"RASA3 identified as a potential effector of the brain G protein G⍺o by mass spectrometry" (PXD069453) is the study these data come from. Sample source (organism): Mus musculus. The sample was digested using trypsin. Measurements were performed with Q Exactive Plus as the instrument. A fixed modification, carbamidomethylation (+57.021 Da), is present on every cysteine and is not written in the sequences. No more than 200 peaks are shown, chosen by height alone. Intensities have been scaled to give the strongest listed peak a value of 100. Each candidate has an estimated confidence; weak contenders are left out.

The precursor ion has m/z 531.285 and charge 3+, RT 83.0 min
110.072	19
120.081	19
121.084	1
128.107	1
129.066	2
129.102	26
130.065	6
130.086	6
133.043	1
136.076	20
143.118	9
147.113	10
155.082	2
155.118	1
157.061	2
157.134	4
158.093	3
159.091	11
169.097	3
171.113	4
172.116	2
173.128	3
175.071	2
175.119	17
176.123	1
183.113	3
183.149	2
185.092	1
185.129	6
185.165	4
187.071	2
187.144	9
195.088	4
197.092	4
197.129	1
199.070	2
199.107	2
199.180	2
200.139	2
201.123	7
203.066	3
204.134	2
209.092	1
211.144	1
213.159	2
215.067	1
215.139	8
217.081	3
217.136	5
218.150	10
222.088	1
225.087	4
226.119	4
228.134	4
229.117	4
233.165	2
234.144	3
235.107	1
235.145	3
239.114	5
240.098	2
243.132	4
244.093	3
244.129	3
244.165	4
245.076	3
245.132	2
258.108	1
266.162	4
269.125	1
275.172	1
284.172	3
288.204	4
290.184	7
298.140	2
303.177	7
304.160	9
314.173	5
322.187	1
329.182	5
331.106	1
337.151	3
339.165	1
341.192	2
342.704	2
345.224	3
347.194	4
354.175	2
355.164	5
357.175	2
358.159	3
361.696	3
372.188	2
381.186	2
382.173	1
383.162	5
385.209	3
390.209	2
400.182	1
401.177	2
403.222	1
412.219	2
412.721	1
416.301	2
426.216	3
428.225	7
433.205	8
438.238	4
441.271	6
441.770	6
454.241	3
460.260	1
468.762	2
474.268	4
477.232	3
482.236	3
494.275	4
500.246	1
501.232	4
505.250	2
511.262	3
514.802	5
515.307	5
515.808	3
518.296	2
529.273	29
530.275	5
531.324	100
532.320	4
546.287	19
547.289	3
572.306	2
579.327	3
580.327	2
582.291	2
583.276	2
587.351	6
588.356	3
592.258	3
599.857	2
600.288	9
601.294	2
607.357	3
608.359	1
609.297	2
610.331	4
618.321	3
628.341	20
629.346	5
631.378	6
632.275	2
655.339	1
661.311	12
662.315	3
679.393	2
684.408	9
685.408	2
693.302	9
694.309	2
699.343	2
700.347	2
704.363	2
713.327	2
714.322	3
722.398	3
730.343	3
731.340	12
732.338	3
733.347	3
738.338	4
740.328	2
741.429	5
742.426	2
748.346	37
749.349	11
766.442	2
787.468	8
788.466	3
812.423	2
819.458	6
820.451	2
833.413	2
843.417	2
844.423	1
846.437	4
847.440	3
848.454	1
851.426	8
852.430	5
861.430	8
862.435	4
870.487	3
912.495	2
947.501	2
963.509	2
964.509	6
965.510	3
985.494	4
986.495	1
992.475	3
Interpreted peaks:
110.072: Imm-H
129.102: y(1)-H2O
130.086: y(1)-NH3
147.113: y(1)
266.162: b(2)
284.172: y(2)
341.192: y(3)
358.159: int. IDE
361.696: b(6)++
381.186: b(3)
426.216: b(7)++
428.225: y(4)
494.275: b(4)
511.262: y(5)-H2O
529.273: y(5)
530.275: y(5) M+1
607.357: b(5)
608.359: b(5) M+1
610.331: y(6)-H2O
628.341: y(6)
629.346: y(6) M+1
655.339: y(12)-NH3++
741.429: y(7)
742.426: y(7) M+1
833.413: b(7)-H2O
851.426: b(7)
852.430: b(7) M+1
964.509: b(8)
965.510: b(8) M+1
985.494: y(9)
986.495: y(9) M+1
Interpretation: HKDIIDELVTSGHK
Probability: 99%
Mods: none | Matched intensity: 21% | Bond coverage: 12 of 13 | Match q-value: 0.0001 | Organism: Mus musculus | Measured neutral mass: 1590.833 Da | Residues the ladder does not order: H1-K2